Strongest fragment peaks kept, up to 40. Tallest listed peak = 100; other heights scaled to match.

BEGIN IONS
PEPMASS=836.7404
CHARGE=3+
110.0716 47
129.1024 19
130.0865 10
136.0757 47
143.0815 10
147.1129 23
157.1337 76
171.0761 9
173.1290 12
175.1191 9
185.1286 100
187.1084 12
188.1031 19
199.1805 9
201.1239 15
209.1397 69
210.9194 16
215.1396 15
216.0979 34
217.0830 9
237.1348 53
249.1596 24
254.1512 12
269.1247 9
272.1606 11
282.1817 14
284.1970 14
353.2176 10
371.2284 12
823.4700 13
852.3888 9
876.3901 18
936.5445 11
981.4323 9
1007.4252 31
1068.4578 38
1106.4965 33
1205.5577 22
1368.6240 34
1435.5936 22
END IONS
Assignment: ALVSLAEENNVYVVMSNHDFEK
Probability: 90%
PTMs: none
Elemental formula: C110H170N28O37S
Theoretical neutral mass: 2507.2002 Da
Bond coverage: 9 of 21
Measured neutral mass: 2507.199 Da
Residues whose order the peaks leave open: A1-L2, L5-V11, S16-E21
Marked peaks:
110.0716,H immonium
129.1024,y1-H2O
130.0865,y1-NH3
136.0757,Y immonium
147.1129,y1
157.1337,a2
173.1290,internal-SL-CO
185.1286,b2
187.1084,internal-VS
201.1239,internal-SL
254.1512,internal-SLA-H2O
272.1606,internal-SLA
284.1970,b3
353.2176,b4-H2O
371.2284,b4
876.3901,y7
1007.4252,y8
1106.4965,y9
1205.5577,y10
1368.6240,y11

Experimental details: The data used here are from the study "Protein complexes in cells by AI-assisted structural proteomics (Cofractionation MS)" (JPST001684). Biological source: Bacillus subtilis subsp. subtilis str. 168. Proteins were cut into peptides with trypsin. Recorded on Q Exactive.